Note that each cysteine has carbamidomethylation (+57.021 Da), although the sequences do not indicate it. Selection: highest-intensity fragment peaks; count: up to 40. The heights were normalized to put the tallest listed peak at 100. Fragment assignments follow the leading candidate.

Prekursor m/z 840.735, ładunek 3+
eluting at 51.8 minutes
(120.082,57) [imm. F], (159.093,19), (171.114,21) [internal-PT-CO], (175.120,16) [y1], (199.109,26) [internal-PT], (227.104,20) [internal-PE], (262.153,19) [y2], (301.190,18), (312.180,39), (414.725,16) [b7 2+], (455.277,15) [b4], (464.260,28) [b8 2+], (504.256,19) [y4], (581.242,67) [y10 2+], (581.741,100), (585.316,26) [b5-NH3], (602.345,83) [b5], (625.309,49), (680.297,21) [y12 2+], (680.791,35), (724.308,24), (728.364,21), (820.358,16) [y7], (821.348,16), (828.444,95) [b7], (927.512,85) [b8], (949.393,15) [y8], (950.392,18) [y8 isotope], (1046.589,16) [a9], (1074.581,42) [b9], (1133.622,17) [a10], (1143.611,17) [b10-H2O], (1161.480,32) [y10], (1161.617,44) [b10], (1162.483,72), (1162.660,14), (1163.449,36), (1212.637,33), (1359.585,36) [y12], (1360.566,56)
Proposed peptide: RNALFPEVFSPTPDENSDQNSR, 0.99
Modifications: none
Molecular formula: C107H162N32O39
Theoretical neutral mass: 2519.1677 Da
Bonds covered: 12 of 21
Organism: Homo sapiens
Neutral mass: 2519.183 Da
Stretches of unproven order: R1-L4, P6-E7, P11-T12, P13-D14, N16-D18, Q19-N20

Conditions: Taxonomy: Homo sapiens. enzyme=trypsin. Precursors were fragmented using HCD.